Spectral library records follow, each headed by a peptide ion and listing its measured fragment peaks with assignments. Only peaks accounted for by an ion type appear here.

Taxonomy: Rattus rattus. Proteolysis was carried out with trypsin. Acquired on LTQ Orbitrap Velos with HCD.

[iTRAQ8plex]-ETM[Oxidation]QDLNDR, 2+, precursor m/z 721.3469
101.0711 9 immonium Q
112.0870 12 immonium R-NH3
158.0924 23 y1-NH3
175.1191 100 y1
230.0773 7 int. ND
244.0936 14 int. QD
273.1194 15 y2-NH3
290.1459 9 y2
387.1621 14 y3-NH3
404.1896 7 y3
434.2526 24 b1
517.2734 44 y4
535.2981 6 b2
Assignment confidence: 99%

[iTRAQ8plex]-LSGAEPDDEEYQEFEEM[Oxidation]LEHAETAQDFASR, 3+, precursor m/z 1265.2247
110.0712 15 immonium H
136.0757 28 immonium Y
175.1192 14 y1
258.1093 10 int. GAE
262.1511 9 y2
305.2073 15 tag ion
328.1134 9 int. PDD
333.1884 9 y3
390.2991 12 a1
418.2941 60 b1
457.1562 10 int. EPDD
480.2562 78 y4
487.3142 9 b2-H2O
505.3263 20 b2
562.3441 10 b3
586.1991 12 int. PDDEE
595.2839 11 y5
605.3886 9 a4
616.7880 19 y11 2+
633.3857 28 b4
723.3417 17 y6
734.4289 12 a5
762.4270 100 b5
794.3776 21 y7
895.4268 33 y8
974.5055 11 b7
1024.4718 34 y9
1089.5334 9 b8
1095.5088 37 y10
1232.5574 25 y11
1233.5802 12 y11 iso1
Assignment confidence: 99%

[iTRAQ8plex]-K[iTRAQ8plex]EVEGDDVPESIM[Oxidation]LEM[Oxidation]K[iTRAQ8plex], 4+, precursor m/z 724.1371
199.1077 4 int. PE-CO
227.1024 13 int. PE
233.1317 7 int. IM[Oxidation]-CO
261.1262 4 int. IM[Oxidation]
296.1238 21 int. PES-H2O
305.2102 5 tag ion
314.1353 14 int. PES
390.1685 4 int. M[Oxidation]LE
433.7780 5 b2 2+
451.3140 20 y1
483.3105 6 b3 2+
534.3521 13 y2-CH4SO
547.8311 9 b4 2+
598.3513 12 y2
633.8585 10 b6 2+
663.4002 6 y3-CH4SO
691.3718 100 b7 2+
727.3967 10 y3
740.9053 66 b8 2+
776.4742 5 y4-CH4SO
840.4775 8 y4
853.9531 8 b10 2+
888.4630 14 b11-H2O 2+
897.4662 5 b11 2+
923.5110 4 y5-CH4SO
1381.7430 4 b7
Assignment confidence: 99%

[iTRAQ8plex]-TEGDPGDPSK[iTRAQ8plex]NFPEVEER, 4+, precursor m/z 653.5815
102.0550 6 immonium E
155.0819 7 int. PG
175.1193 22 y1
185.0921 7 int. PS
227.1029 13 int. PE
270.1089 63 int. GDP
304.1620 25 y2
305.2102 11 tag ion
379.6894 13 y6 2+
406.2581 13 b1
433.2054 6 y3
532.2732 20 y4
535.3010 17 b2
592.3229 12 b3
661.3173 12 y5
689.3384 13 b4-H2O
707.3492 100 b4
731.4371 9 int. PSK[iTRAQ8plex]N
758.3687 100 y6
818.4362 35 y11 2+
905.4386 14 y7
976.4524 23 b7
1019.4810 13 y8
1020.4926 13 y8 iso1
Assignment confidence: 99%

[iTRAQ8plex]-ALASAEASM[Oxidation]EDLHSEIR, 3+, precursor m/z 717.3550
102.0550 36 immonium E
110.0713 93 immonium H
175.1190 73 y1
201.0874 16 int. AE
288.2031 49 y2
305.2090 21 tag ion
376.2465 100 b1
489.3309 65 b2
504.2769 39 y4
560.3677 47 b3
629.3896 42 b4-H2O
641.3376 30 y5
700.4242 12 b5-H2O
754.4199 36 y6
847.4811 25 b6
869.4445 16 y7
Assignment confidence: 90%